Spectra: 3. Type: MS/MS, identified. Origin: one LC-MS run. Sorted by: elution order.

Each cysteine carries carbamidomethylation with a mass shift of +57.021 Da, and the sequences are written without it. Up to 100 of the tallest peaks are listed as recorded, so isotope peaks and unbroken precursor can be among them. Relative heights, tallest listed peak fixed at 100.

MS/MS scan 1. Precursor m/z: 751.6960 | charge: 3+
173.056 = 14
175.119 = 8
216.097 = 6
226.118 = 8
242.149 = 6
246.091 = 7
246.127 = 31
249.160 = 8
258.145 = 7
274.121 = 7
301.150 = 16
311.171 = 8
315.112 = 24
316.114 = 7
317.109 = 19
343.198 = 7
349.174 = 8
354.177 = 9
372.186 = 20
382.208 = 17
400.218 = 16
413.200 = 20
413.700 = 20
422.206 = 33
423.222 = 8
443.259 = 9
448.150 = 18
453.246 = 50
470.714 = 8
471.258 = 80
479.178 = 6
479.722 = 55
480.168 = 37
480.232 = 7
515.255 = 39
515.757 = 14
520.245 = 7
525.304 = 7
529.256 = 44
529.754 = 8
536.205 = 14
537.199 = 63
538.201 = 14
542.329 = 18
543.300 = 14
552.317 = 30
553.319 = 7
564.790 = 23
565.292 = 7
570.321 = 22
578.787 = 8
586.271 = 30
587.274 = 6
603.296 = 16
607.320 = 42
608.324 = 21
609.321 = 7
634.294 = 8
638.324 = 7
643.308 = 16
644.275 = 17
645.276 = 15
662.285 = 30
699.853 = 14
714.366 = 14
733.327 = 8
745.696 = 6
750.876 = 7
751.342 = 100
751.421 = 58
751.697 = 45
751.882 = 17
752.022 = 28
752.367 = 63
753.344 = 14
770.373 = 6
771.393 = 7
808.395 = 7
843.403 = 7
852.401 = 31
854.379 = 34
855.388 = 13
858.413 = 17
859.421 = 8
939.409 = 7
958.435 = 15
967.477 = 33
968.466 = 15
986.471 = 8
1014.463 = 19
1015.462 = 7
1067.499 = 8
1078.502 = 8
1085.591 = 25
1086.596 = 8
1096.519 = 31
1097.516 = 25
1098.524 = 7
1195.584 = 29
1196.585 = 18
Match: RGGSGGNKEDVVELTDTNFEK via the M+1 peak
Certainty: firm, 99%
Taxon: Nematostella vectensis
Identified fragments:
  258.145 y2-H2O
  349.174 b8-NH3++
  354.177 int(NKE-H2O)
  372.186 int(NKE)
  413.200 b9-H2O++
  413.700 b9-NH3++
  422.206 b9++
  423.222 y3
  470.714 b10-H2O++
  479.722 b10++
  520.245 y4-NH3
  529.256 b11++
  529.754 b11++ iso1
  578.787 b12++
  586.271 b7
  587.274 b7 iso1
  638.324 y5
  643.308 b13++
  699.853 b14++
  714.366 b8
  745.696 precursor-NH3+++
  753.344 y6
  843.403 b9
  854.379 y7
  855.388 y7 iso1
  858.413 b17++
  958.435 b10
  967.477 y8
  1078.502 y9-H2O
  1096.519 y9
  1097.516 y9 iso1
  1098.524 y9 iso2
  1195.584 y10
  1196.585 y10 iso1

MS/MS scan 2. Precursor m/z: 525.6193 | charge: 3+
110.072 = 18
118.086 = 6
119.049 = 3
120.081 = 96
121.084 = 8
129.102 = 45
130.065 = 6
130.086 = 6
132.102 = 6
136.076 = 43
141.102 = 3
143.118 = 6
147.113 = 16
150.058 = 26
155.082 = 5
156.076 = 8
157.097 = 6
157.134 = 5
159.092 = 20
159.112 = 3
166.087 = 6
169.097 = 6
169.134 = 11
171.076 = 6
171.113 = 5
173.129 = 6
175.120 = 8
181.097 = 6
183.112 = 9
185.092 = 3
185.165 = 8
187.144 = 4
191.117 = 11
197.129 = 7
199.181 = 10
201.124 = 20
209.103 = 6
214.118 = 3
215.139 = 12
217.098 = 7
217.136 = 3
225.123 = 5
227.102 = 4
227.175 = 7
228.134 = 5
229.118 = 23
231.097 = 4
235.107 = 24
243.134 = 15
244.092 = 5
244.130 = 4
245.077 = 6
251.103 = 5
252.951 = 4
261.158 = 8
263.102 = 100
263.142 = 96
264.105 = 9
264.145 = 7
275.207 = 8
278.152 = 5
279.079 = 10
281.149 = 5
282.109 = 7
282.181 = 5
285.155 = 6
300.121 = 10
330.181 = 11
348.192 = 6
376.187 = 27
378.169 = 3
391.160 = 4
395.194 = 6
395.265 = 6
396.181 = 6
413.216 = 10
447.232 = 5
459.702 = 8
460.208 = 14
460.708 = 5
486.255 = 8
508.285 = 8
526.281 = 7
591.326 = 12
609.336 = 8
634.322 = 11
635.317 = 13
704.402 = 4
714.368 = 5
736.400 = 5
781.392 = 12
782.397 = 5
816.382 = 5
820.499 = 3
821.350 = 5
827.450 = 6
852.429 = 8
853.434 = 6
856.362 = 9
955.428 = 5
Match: AHTVVTIAFDQIMK via the M+1 peak
Certainty: firm, 98%
Taxon: Nematostella vectensis
Identified fragments:
  110.072 imm. H
  120.081 imm. F
  121.084 imm. F iso1
  129.102 y1-H2O
  130.086 y1-NH3
  147.113 y1
  209.103 b2
  278.152 y2
  508.285 b5
  591.326 b6-H2O
  609.336 b6
  634.322 y5
  704.402 b7-H2O
  714.368 b13++
  781.392 y6
  782.397 y6 iso1
  852.429 y7
  853.434 y7 iso1

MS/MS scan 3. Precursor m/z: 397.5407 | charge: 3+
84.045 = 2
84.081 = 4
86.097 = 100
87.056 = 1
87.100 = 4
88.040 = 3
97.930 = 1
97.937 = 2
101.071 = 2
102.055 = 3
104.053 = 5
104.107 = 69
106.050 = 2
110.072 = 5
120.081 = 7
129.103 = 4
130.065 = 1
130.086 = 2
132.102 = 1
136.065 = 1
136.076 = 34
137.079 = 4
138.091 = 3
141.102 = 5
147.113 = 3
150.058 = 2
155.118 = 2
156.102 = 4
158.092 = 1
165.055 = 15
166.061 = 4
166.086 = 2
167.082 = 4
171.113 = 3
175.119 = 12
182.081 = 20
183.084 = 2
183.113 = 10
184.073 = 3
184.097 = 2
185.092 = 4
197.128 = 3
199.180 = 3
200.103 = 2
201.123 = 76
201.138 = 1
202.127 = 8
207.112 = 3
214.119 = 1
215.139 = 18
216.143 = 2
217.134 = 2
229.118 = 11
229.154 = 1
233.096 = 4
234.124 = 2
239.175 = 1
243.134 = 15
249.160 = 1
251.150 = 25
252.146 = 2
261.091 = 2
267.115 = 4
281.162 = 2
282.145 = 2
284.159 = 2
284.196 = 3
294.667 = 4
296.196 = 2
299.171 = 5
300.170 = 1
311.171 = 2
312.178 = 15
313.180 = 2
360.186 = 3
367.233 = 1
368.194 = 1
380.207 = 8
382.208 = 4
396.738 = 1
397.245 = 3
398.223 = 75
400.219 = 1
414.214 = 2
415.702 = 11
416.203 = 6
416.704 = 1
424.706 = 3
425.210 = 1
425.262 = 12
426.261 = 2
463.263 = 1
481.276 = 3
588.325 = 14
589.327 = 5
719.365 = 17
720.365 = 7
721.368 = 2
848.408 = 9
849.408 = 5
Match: DLIEMYLHR via the M+1 peak
Certainty: firm, 99%
Taxon: Nematostella vectensis
Identified fragments:
  84.045 imm. E-H2O
  86.097 imm. L/I
  87.100 imm. L/I iso1
  88.040 a1
  102.055 imm. E
  104.053 imm. M
  110.072 imm. H
  136.076 imm. Y
  137.079 imm. Y iso1
  158.092 y1-NH3
  175.119 y1
  201.123 a2
  202.127 a2 iso1
  215.139 int(IE-CO)
  216.143 int(IE-CO) iso1
  229.118 b2
  233.096 int(EM-CO)
  243.134 int(IE)
  251.150 int(LH)
  261.091 int(EM)
  294.667 y4++
  312.178 y2
  313.180 y2 iso1
  360.186 y5++
  414.214 int(YLH)
  415.702 y6-H2O++
  416.203 y6-H2O++ iso1
  416.704 y6-H2O++ iso2
  424.706 y6++
  425.210 y6++ iso1
  425.262 y3
  426.261 y3 iso1
  588.325 y4
  589.327 y4 iso1
  719.365 y5
  720.365 y5 iso1
  721.368 y5 iso2
  848.408 y6
  849.408 y6 iso1

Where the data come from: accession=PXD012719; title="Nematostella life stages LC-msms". Material from Nematostella vectensis was analysed. Proteolytic enzyme: trypsin. MS/MS on Q Exactive, fragmentation by HCD.